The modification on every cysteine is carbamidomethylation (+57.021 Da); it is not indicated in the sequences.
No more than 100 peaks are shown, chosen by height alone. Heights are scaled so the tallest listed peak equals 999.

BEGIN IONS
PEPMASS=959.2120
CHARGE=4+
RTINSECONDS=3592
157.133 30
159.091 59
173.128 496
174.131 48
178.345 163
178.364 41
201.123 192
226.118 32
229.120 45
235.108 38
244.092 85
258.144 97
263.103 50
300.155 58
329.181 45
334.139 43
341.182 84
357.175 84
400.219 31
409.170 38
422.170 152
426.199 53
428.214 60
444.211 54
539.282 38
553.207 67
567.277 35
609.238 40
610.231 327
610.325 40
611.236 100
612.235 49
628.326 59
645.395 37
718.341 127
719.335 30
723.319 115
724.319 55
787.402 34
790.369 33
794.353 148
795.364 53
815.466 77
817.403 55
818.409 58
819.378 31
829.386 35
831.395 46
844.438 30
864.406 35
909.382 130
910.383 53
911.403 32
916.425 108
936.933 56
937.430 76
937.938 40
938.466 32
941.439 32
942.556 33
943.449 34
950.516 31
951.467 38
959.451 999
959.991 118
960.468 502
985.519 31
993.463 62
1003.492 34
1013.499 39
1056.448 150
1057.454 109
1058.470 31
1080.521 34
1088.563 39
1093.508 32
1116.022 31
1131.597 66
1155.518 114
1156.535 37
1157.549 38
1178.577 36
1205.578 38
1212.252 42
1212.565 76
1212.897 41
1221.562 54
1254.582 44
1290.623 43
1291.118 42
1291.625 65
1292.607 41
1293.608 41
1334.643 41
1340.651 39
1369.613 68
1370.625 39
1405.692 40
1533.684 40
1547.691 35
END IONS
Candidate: SLGADLAIDYTKENIEDLPDKYDVVFDAIGMCDK (confidence 0.99)
PTMs: only the fixed ones | Formula: C168H261N39O59S2 | Theoretical neutral mass: 3832.8063 Da | Mass error: +3.3 ppm | Matched intensity: 50% | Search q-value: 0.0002 | Order not fixed by the main ion series: S1-L2, L6-A7, I8-D17, P19-Y22, C32-K34
Assignments: 173.128 = a(2), 610.231 = y(5), 201.123 = b(2), 422.170 = y(3), 1056.448 = y(9), 794.353 = y(7), 909.382 = y(8), 718.341 = PDKYDV internal, 723.319 = y(6), 1155.518 = y(10), 1057.454 = y(9) 13C, 916.425 = b(17)-NH3(2+), 611.236 = y(5) 13C, 258.144 = b(3), 244.092 = EN internal, 341.182 = PDK internal, 357.175 = ENI internal, 937.430 = y(16)(2+) 13C, 1369.613 = y(12), 553.207 = y(4), 1291.625 = b(23)(2+) 13C2, 993.463 = y(17)(2+), 628.326 = b(7), 300.155 = ADL internal, 936.933 = y(16)(2+), 724.319 = y(6) 13C, 444.211 = b(5), 910.383 = y(8) 13C, 426.199 = b(5)-H2O, 263.103 = FD internal, 612.235 = y(5) 13C2, 174.131 = a(2) 13C, 329.181 = b(4), 229.120 = DL internal, 1254.582 = y(11), 1290.623 = b(23)(2+), 334.139 = FDA internal, 1291.118 = b(23)(2+) 13C, 937.938 = y(16)(2+) 13C2, 610.325 = b(7)-H2O, 1370.625 = y(12) 13C, 235.108 = FD-CO internal, 539.282 = b(6)-H2O

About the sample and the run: The sample derives from Arabidopsis thaliana. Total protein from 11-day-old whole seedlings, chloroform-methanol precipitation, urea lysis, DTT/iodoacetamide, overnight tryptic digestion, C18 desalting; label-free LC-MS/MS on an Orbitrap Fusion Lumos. Recorded for this sample: material: whole seedlings; time: 11 days old. The proteins underwent trypsin digestion. The instrument in this experiment was Orbitrap Fusion Lumos; ions were fragmented by HCD.